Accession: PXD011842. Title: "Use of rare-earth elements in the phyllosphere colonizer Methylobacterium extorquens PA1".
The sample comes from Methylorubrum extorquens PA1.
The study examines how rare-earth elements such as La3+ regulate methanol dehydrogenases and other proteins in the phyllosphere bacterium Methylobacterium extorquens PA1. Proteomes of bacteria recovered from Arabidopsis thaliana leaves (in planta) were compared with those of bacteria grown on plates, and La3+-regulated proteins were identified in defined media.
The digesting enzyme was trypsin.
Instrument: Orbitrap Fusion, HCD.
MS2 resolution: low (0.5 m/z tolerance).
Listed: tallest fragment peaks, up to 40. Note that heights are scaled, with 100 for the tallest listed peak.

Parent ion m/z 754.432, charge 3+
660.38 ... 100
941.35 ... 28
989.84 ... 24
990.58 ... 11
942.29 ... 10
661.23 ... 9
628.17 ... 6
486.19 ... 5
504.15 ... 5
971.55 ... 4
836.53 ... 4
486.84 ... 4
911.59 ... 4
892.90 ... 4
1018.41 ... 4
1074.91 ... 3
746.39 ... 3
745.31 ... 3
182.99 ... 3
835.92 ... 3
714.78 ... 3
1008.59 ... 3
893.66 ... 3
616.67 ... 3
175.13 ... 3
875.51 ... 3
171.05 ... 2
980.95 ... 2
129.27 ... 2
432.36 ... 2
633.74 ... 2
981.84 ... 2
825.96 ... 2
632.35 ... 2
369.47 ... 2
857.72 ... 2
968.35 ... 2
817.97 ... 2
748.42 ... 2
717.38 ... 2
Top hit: LGLPPITRPTPFPQNSLSAVR [99%]
Modified residues: none | Calculated monoisotopic mass: 2260.2692 Da | Share of listed intensity explained: 64% | Bonds covered: 10 of 20 | Source protein: 2-hydroxychromene-2-carboxylate isomerase (KEC54_12920, A0AAX3WLA9) | Protein's organism: Methylorubrum extorquens | Residues the ladder does not order: P5-I6, T7-F12, P13-Q14, S16-L17, S18-V20
Interpreted peaks:
660.38 ... 100 (y18^3+)
941.35 ... 28 (y17^2+)
989.84 ... 24 (y18^2+)
990.58 ... 11 (?)
942.29 ... 10 (?)
661.23 ... 9 (?)
628.17 ... 6 (?)
486.19 ... 5 (y9^2+)
504.15 ... 5 (?)
971.55 ... 4 (y9)
836.53 ... 4 (?)
486.84 ... 4 (?)
911.59 ... 4 (?)
892.90 ... 4 (?)
1018.41 ... 4 (?)
1074.91 ... 3 (y20^2+)
746.39 ... 3 (y7)
745.31 ... 3 (?)
182.99 ... 3 (?)
835.92 ... 3 (y15^2+)
714.78 ... 3 (?)
1008.59 ... 3 (?)
893.66 ... 3 (?)
616.67 ... 3 (?)
175.13 ... 3 (y1)
875.51 ... 3 (?)
171.05 ... 2 (b2)
980.95 ... 2 (?)
129.27 ... 2 (?)
432.36 ... 2 (y4)
633.74 ... 2 (?)
981.84 ... 2 (?)
825.96 ... 2 (?)
632.35 ... 2 (y6)
369.47 ... 2 (?)
857.72 ... 2 (?)
968.35 ... 2 (?)
817.97 ... 2 (?)
748.42 ... 2 (?)
717.38 ... 2 (?)